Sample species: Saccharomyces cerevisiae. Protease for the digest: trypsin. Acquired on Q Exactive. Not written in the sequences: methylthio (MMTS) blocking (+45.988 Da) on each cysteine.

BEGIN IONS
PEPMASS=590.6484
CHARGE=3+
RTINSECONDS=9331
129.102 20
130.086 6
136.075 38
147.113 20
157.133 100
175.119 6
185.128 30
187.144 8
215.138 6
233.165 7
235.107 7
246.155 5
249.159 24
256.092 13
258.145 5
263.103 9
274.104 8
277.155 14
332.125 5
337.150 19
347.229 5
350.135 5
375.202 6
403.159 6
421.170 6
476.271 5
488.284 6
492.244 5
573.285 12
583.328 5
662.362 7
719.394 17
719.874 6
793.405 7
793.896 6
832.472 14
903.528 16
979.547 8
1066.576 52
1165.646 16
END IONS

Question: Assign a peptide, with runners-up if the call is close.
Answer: ALFDSAVSFLKDESIK (confidence 99%)

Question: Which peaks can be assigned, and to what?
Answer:
| m/z | ion |
|---|---|
| 129.102 | y1-H2O |
| 130.086 | y1-NH3 |
| 147.113 | y1 |
| 157.133 | a2 |
| 185.128 | b2 |
| 235.107 | int(SF) |
| 256.092 | int(DSA-H2O) |
| 258.145 | int(SAV) |
| 263.103 | int(FD) |
| 274.104 | int(DSA) |
| 332.125 | int(FDS-H2O) |
| 347.229 | y3 |
| 350.135 | int(FDS) |
| 421.170 | int(FDSA) |
| 476.271 | y4 |
| 573.285 | y5-H2O |
| 583.328 | y10++ |
| 662.362 | y12++ |
| 719.394 | y6 |
| 719.874 | y13++ |
| 793.405 | y14++ |
| 832.472 | y7 |
| 979.547 | y8 |
| 1066.576 | y9 |
| 1165.646 | y10 |

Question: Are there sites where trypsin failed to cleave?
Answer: 1 left uncut: after K11.

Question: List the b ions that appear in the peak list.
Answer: b2.